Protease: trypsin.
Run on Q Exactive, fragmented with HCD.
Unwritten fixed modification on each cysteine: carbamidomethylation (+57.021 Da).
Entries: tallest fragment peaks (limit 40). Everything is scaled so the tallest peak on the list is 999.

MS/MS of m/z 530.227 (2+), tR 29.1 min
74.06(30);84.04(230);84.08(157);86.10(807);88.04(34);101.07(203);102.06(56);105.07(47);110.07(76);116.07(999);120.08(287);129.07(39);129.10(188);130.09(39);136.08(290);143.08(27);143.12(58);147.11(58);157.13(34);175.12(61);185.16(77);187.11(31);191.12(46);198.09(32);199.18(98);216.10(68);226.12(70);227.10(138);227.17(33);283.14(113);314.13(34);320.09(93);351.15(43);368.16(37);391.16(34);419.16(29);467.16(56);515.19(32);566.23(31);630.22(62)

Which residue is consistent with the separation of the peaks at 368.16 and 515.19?
Gap of 147.03 observed, consistent with residue mass 147.04 for methionine (M) with oxidation.

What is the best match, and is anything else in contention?
YFGM(ox)DVSQP, 99%

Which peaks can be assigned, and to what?
116.07: y1 | 136.08: imm. Y | 120.08: imm. F | 84.04: imm. Q-NH3 | 101.07: imm. Q | 227.10: y2-NH3 | 283.14: a2 | 320.09: int GM(ox)D | 226.12: y2-H2O | 216.10: int SQ | 630.22: b5 | 467.16: int FGM(ox)D | 368.16: b3 | 88.04: imm. D | 314.13: y3-NH3 | 515.19: b4 | 198.09: int SQ-H2O | 566.23: b5-CH4SO | 187.11: int VS | 419.16: int GM(ox)DV

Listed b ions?
b3, b4 and b5.

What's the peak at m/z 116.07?
m/z 116.07 is assigned as y1, that is, the last residue (P), charge 1+.

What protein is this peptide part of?
ABC transporter, substrate-binding protein, family 3 (RIL182_00217, C7GCP2), residues 276 to 284.